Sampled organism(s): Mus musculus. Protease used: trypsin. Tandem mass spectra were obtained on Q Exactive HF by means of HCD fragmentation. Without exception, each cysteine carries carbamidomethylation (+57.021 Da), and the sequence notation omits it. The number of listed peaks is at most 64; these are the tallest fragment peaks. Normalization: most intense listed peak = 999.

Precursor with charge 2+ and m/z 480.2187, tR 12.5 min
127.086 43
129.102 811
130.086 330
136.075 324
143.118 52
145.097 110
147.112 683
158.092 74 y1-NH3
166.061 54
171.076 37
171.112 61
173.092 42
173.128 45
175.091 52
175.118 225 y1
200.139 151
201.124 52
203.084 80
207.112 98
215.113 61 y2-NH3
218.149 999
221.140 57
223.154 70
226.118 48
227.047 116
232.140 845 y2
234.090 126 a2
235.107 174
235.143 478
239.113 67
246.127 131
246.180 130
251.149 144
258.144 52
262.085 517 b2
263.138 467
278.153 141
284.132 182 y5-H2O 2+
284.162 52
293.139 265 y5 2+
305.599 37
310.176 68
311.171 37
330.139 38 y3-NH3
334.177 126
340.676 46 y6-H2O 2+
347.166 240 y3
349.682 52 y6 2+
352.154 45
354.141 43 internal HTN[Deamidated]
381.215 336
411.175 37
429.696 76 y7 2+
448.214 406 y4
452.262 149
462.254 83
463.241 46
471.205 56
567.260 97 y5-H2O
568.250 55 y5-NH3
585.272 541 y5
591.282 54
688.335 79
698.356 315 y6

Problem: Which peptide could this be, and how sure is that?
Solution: TCIHTN[Deamidated]GR
P(correct): 0.99
Could also be: none in contention

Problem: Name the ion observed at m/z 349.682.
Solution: m/z 349.682 is y6 2+: the last 6 residues (IHTNGR), charge 2+.